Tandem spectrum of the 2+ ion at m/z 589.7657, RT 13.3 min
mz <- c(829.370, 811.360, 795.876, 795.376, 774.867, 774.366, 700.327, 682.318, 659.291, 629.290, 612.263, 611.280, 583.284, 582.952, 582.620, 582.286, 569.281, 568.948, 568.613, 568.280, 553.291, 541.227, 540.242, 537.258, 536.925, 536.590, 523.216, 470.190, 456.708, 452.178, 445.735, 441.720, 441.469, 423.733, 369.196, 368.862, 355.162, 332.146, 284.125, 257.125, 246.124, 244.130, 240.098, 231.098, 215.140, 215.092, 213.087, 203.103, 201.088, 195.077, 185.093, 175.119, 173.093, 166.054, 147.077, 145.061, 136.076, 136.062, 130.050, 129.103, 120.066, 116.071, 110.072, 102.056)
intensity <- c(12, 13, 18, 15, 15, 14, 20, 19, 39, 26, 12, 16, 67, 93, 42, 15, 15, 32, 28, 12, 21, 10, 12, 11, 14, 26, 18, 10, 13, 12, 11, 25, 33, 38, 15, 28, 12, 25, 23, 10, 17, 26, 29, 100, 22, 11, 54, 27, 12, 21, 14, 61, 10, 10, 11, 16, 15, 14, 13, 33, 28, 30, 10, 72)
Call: QQETAAAETET 0.99
Modifications: none | Precursor error: +5.9 ppm | Intensity explained: 29% | Bonds covered: 5 of 10 | Source protein: Neurosecretory protein VGF (Vgf, Q0VGU4) | Residues: 180-190 | Residues the ladder does not order: E3-A6, T9-E10
Ions assigned: 120.07 (y1); 257.13 (b2); 629.29 (b6); 700.33 (b7); 829.37 (b8); 102.06 (y1-H2O); 231.10 (y2-H2O); 332.15 (y3-H2O); 240.10 (b2-NH3); 470.19 (b4-NH3); 540.24 (b5-H2O); 541.23 (b5-NH3); 611.28 (b6-H2O); 612.26 (b6-NH3); 682.32 (b7-H2O); 811.36 (b8-H2O); 244.13 (int TAA)

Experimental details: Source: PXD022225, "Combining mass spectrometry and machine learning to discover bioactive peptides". Organism of origin: Mus musculus. Sample conditions: material: brain; strain: C57BL/KS; genotype: Lepr db/+; health: lean control; time: age 15 weeks. Note that the peptides were measured with no protease digestion. The data were collected using HCD fragmentation.